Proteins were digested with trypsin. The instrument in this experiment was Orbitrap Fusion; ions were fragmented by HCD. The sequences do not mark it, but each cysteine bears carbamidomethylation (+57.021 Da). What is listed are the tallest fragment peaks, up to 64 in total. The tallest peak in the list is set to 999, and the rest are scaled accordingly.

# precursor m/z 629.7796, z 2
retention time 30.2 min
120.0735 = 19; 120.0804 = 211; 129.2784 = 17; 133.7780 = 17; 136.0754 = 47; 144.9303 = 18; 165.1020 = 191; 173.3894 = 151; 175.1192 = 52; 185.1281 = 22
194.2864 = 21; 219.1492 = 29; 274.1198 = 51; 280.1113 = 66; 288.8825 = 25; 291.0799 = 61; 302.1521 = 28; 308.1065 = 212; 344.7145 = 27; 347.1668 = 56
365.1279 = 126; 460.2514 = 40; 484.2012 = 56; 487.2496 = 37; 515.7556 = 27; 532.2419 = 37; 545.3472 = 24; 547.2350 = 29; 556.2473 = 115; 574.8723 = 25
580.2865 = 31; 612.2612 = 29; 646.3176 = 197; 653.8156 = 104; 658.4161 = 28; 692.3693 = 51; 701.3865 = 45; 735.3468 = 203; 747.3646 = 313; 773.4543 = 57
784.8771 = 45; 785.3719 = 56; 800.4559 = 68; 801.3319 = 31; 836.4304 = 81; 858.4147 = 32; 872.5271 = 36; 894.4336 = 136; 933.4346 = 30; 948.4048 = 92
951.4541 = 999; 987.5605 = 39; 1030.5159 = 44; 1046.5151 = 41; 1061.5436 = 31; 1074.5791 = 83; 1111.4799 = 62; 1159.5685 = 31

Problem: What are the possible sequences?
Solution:
1. FCGFTGELGDR (0.99)

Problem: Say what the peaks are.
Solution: 951.45 [y9], 747.36 [y7], 308.11 [b2], 120.08 [imm(F)], 646.32 [y6], 894.43 [y8], 365.13 [b3], 556.25 [y10++], 280.11 [a2], 1111.48 [y10], 347.17 [y3], 175.12 [y1], 460.25 [y4], 933.43 [y9-H2O], 547.24 [y10-H2O++]

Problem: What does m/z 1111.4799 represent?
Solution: m/z 1111.4799 = y10; the last 10 residues (CGFTGELGDR), charge 1+.

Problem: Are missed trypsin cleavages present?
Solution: There are none.

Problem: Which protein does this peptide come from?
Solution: Acetyl-coenzyme A synthetase (acsA3, A0A0D8FSF9), residues 59 to 69.